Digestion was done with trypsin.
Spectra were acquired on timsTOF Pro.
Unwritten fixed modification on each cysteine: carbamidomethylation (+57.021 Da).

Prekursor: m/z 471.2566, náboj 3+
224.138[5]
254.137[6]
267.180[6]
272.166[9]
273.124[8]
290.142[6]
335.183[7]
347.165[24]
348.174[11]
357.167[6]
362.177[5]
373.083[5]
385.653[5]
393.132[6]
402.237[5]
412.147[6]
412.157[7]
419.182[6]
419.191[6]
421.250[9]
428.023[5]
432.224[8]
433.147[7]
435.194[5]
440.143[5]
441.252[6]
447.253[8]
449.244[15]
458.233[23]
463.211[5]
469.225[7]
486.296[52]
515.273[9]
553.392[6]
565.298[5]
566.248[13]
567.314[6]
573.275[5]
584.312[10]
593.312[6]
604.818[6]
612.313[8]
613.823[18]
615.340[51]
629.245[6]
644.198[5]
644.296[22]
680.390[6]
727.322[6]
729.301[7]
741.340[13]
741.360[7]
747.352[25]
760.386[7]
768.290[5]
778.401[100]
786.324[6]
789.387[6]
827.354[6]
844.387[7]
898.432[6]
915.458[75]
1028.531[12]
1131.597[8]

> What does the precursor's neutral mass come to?
1410.748 Da, i.e. (m/z − 1.00728) × 3.

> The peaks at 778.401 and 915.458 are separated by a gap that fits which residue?
The gap amounts to 137.057; the matching residue is histidine (H) at residue mass 137.059.

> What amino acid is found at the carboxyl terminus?
Residue: arginine (R).

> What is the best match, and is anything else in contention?
GKPTIHYETLPR (almost certain)

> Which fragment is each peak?
y6 778.40, y7 915.46, y4 486.30, y5 615.34, y7++ 458.23, y10++ 613.82, int PTIH 449.24, y2 272.17, y6-H2O 760.39, y10-H2O++ 604.82, y7-NH3 898.43, y9++ 565.30

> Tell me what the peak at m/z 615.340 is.
The signal at m/z 615.340 corresponds to y5, namely the last 5 residues (ETLPR), charge 1+.

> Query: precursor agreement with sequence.
The expected m/z is 471.2613, making the error -9.9 ppm.

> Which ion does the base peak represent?
The peak at m/z 778.401 comes from y6, that is, the last 6 residues (YETLPR), charge 1+.